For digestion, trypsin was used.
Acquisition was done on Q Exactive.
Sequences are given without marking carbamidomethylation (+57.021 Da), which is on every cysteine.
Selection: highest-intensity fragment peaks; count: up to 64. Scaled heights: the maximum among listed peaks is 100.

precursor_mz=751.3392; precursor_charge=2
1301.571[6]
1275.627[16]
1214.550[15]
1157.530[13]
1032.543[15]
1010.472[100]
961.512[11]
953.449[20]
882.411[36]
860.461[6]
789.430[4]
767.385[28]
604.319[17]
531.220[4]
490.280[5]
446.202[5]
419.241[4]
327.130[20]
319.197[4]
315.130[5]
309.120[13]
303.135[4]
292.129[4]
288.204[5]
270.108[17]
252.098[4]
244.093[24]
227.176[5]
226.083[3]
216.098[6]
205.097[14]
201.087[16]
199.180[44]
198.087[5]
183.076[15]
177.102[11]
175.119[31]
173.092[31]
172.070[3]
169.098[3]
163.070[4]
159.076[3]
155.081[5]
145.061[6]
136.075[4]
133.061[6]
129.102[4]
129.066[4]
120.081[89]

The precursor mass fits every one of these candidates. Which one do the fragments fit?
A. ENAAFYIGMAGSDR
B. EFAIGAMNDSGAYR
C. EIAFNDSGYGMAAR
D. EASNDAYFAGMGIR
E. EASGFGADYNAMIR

Choice E, EASGFGADYNAMIR.

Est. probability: 0.99
Peaks accounted for:
ion	m/z
y9	1010.472
imm F	120.081
y7	882.411
y1	175.119
a2	173.092
y6	767.385
int(GAD)	244.093
b4-H2O	327.130
y8	953.449
y5	604.319
b3-H2O	270.108
b2	201.087
b2-H2O	183.076
y11	1214.550
int(GF)	205.097
y10	1157.530
int(GF-CO)	177.102
y12	1301.571
int(ASG)	216.098
int(SG)	145.061
y4	490.280
int(ASG-H2O)	198.087
y2	288.204
int(SGF)	292.129
y3	419.241
imm Y	136.075
b6-H2O	531.220
int(GA)	129.066
int(AS)	159.076